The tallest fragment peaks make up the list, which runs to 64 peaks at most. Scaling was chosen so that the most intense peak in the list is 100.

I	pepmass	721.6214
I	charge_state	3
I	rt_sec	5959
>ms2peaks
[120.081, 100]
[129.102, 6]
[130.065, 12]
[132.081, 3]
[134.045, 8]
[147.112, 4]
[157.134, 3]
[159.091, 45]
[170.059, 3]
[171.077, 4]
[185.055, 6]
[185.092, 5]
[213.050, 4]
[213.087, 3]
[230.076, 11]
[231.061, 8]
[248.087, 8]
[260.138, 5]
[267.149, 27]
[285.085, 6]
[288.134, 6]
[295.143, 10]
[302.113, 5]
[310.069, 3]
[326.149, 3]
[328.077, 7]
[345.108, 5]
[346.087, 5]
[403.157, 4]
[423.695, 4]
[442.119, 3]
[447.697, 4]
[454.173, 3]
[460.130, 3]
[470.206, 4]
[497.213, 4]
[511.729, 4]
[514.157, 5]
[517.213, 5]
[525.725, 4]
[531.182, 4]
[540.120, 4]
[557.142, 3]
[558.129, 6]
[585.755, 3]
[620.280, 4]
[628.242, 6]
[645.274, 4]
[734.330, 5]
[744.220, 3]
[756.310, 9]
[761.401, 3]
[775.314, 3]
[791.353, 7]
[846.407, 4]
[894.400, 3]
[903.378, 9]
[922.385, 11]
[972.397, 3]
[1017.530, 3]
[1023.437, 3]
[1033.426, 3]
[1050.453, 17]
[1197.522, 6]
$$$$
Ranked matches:
1) FFTSHNGMQFSTWDNDND - 0.99
Modified residues: none
Theoretical neutral mass: 2161.8436 Da
Error: -0.6 ppm
Protein match: Fibrinogen gamma chain (FGG, P02679)
Location: 329-346
Taxon: Homo sapiens
Measured neutral mass: 2161.842 Da
Peaks accounted for: 120.081: Imm-F, 159.091: Imm-W, 267.149: a2, 1050.453: b9, 230.076: y2-H2O, 922.385: b8, 295.143: b2, 231.061: y2-NH3, 248.087: y2, 134.045: y1, 791.353: b7, 288.134: internal TW, 1197.522: b10, 734.330: b6, 260.138: internal TW-CO, 346.087: y3-NH3, 517.213: b9-NH3^2, 345.108: y3-H2O, 302.113: internal WD, 620.280: b5, 525.725: b9^2, 531.182: internal WDND, 460.130: y4-NH3, 1033.426: b9-NH3

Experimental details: In terms of species, the sample is from Homo sapiens. Sample conditions: material: L-PRF conditioned medium; extract: conditioned medium, 3 kDa ultrafiltration. Proteins were digested with trypsin. Instrument used: LTQ Orbitrap Elite. Fragmentation used: HCD.